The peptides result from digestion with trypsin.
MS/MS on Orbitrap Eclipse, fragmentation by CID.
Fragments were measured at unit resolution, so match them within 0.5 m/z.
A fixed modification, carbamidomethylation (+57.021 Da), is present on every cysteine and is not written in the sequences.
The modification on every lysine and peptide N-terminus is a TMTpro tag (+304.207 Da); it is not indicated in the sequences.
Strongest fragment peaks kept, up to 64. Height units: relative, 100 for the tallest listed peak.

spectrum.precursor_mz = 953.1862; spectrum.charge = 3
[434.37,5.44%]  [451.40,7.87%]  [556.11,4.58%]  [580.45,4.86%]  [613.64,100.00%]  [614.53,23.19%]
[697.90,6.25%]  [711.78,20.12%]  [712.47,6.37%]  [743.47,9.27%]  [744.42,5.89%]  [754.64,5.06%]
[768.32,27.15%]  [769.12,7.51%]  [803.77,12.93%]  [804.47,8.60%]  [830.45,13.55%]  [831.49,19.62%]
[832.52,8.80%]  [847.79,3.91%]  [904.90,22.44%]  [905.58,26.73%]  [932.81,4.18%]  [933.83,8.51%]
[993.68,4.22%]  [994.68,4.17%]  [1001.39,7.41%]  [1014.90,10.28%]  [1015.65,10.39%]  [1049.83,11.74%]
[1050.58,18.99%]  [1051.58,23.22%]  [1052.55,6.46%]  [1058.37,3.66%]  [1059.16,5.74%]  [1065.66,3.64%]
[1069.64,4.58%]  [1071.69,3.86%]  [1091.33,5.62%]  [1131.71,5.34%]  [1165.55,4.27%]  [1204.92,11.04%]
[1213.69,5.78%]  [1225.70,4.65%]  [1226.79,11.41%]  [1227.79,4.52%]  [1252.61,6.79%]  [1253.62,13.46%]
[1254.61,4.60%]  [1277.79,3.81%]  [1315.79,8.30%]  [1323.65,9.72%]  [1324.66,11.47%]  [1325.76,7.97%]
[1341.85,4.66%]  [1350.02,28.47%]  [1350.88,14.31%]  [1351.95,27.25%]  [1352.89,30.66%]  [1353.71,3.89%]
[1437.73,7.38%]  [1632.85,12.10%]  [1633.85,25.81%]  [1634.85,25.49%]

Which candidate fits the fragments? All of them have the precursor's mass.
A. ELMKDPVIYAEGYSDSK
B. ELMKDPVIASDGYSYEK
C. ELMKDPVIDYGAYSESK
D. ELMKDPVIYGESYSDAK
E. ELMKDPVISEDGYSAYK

B fits best. Count the b and y ions that match: 11 for A, 21 for B, 11 for C, 10 for D and 11 for E.

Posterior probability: 99%
Assignments:
451.40,y1+
556.11,b4++
580.45,y2+
613.64,b5++
711.78,b7++
743.47,y3+
768.32,y11++ or b8++
803.77,b9++
830.45,y4+
904.90,b11++
993.68,y5+
1014.90,b13++
1050.58,y6+
1058.37,b14++
1165.55,y7+
1225.70,b5+
1252.61,y8+
1323.65,y9+
1632.85,y12+